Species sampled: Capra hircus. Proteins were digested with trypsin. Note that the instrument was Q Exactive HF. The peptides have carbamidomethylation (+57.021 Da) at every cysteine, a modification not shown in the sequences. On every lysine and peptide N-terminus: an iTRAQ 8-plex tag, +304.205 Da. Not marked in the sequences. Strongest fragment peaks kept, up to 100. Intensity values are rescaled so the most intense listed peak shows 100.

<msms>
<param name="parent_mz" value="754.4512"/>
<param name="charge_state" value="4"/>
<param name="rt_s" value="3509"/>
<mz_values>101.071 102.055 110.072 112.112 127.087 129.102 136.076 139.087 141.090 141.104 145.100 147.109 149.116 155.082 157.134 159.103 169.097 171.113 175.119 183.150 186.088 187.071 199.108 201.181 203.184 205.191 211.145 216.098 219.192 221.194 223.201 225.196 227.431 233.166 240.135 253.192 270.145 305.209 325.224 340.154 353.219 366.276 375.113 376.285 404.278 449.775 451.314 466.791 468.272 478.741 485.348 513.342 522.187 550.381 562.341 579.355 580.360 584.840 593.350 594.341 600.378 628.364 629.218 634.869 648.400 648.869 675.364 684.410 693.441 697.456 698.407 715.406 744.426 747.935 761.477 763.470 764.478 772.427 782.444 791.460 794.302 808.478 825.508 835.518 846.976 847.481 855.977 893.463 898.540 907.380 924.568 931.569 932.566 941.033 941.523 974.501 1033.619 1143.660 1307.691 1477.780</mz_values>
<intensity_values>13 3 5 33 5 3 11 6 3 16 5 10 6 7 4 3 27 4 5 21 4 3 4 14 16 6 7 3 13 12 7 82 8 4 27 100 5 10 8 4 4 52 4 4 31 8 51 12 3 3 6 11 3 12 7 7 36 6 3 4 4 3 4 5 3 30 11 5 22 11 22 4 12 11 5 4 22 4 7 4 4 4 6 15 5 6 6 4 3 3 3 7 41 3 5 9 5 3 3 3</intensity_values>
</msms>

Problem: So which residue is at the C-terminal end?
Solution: It is lysine (K).

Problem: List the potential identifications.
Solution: VPFIHVGNQVVSELGPIVQFVK
Posterior probability: 90%

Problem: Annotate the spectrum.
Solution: y1 451.314 | b1 404.278 | b9++ 648.869 | b10++ 698.407 | imm Q 101.071 | y2 550.381 | y3 697.456 | b11++ 747.935 | intact tag 305.209 | b5++ 449.775 | b12-H2O++ 782.444 | b13++ 855.977 | b13-NH3++ 847.481 | b8++ 584.840 | y4 825.508 | b4 761.477 | imm H 110.072 | b13-H2O++ 846.976 | int PFIHV 594.341 | y4-NH3 808.478 | b12++ 791.460 | a1 376.285 | b5 898.540 | imm E 102.055 | b15++ 941.033 | y5 924.568 | b3 648.400

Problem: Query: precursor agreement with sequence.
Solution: The calculated m/z is 754.4467, so the error is +5.9 ppm.